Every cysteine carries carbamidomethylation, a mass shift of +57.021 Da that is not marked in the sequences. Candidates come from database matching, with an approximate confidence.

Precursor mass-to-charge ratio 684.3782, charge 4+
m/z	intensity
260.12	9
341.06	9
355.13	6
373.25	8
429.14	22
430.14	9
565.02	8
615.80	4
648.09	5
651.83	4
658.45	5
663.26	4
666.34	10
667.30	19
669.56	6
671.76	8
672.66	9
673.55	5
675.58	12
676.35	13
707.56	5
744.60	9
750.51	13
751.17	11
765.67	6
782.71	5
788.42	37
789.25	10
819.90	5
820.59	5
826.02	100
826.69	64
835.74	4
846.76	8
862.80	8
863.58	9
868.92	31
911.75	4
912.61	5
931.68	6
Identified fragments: {"744.60": "y8", "846.76": "y17++", "565.02": "y17+++", "707.56": "y21+++", "788.42": "y23+++ +LE", "868.92": "y25+++ +QL", "373.25": "b3 +MQL", "863.58": "b25+++", "355.13": "b3-H2O", "260.12": "b2 or y2", "750.51": "y22+++ or b21+++", "826.02": "y24+++ or b24+++"}
Potential peptides: {"MQLLEIITTDKTSKDTTASAVAVGLK": 0.90}
Formula: C118H208N30O41S
Calculated monoisotopic mass: 2733.4834 Da
Intensity explained: 47%
Cleavages seen: 6 of 25
Protein match: Trifunctional enzyme subunit alpha, mitochondrial (Hadha, Q64428)
Observed mass: 2733.484 Da
Order not shown by the fragments: Q2-L3, L4-E5, I6-T9, D10-A18, S19-L25

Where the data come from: Taxonomy: Rattus norvegicus. Recorded for this sample: material: neonatal rat cardiomyocytes, membrane protein fraction. The proteins had been digested by trypsin. Spectrometer: Orbitrap Fusion Lumos. MS2 resolution: low (0.5 m/z tolerance).